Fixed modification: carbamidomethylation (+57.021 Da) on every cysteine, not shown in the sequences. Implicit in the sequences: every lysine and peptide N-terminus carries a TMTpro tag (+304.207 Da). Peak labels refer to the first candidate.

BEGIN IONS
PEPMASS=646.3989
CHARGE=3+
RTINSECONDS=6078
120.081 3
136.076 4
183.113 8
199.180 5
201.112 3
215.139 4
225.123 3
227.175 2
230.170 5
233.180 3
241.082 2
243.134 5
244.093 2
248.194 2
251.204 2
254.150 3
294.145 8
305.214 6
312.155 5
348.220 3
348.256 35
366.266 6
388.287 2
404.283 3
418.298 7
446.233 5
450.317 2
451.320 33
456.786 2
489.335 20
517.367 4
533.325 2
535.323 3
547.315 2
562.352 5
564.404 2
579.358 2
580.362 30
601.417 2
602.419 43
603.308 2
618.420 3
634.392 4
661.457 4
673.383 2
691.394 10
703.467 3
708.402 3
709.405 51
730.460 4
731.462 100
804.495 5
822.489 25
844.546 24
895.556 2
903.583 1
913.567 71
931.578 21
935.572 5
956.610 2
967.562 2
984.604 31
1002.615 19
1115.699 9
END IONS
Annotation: 199.180 internal-LI-CO | 215.139 internal-LE-CO | 225.123 internal-LE-H2O | 227.175 internal-LI | 243.134 internal-LE | 305.214 tag ion | 418.298 b1 | 451.320 y1 | 489.335 b2 | 562.352 y2-H2O | 580.362 y2 | 602.419 b3 | 691.394 y3-H2O | 703.467 a4 | 709.405 y3 | 731.462 b4 | 822.489 y4 | 844.546 b5 | 903.583 a6 | 913.567 b6-H2O | 931.578 b6 | 935.572 y5 | 984.604 b7-H2O | 1002.615 b7 | 1115.699 b8
Peptide: LALELSALIEEK (99%)
Mods: only the fixed ones
Elemental formula: C76[13C]14H155N15[15N]4O26
Calculated monoisotopic mass: 1936.1742 Da
Intensity explained: 77%
Backbone bonds with an ion: 11 of 11
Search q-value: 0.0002
Residues the ladder does not order: none
Probable second peptide in the scan: MVVLGYINEAIDEGNPLK (4+, m/z 646.61): 535.323 b2 | 564.404 y2 | 634.392 b3 | 661.457 y3 | 804.495 b5 | 967.562 b6

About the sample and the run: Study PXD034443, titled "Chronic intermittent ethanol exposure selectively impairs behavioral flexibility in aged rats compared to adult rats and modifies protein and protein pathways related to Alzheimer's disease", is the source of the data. Material from Rattus norvegicus was analysed. The sample: material: hippocampus; time: aged (70 weeks old at start); tmt mix: ethanol gavage and water gavage rats; fraction: 9. Digestion enzyme: trypsin. MS used: Q Exactive HF.